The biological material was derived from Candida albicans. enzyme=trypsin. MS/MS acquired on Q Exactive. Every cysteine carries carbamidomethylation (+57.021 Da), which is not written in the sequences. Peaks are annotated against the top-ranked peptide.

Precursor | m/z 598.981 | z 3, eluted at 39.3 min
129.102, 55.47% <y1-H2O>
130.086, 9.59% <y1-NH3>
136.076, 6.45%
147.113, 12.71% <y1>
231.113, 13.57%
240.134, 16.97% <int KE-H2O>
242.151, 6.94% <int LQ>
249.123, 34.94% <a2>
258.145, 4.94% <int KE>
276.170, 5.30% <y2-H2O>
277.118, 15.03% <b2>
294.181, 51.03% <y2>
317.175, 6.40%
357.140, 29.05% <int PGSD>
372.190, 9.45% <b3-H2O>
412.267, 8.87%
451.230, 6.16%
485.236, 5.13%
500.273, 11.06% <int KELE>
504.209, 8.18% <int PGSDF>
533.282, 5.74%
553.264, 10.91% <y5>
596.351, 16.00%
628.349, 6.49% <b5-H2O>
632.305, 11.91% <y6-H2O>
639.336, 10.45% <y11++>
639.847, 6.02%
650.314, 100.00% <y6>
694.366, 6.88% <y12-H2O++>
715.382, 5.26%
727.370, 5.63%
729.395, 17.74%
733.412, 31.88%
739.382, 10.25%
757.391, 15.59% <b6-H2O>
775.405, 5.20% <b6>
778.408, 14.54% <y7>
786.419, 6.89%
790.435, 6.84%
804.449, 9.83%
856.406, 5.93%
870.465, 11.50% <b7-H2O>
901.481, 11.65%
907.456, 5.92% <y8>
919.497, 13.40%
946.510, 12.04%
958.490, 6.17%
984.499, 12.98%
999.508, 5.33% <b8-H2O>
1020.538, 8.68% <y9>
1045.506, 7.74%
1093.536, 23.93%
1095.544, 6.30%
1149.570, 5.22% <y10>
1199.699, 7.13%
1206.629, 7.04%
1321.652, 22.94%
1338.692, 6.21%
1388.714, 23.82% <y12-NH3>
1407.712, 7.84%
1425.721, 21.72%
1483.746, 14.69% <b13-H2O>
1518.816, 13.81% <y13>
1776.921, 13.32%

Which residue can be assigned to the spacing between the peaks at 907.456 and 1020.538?
A residue mass of 113.084, that of leucine or isoleucine (L/I), matches the observed gap of 113.082.

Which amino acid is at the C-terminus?
Lysine, symbol K.

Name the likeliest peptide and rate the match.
{"EFLQKELEKPGSDFK": "99%"}

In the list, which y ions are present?
y1, y2, y5, y6, y7, y8, y9, y10, y11 and y13.

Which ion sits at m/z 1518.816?
mz=1518.816; ion=y13; description=the last 13 residues (LQKELEKPGSDFK), charge 1+

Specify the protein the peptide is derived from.
NADH-cytochrome b5 reductase 2 (MCR1, Q59M70), residues 244 to 258.

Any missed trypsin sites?
No cut occurred after K5, so the count is 1.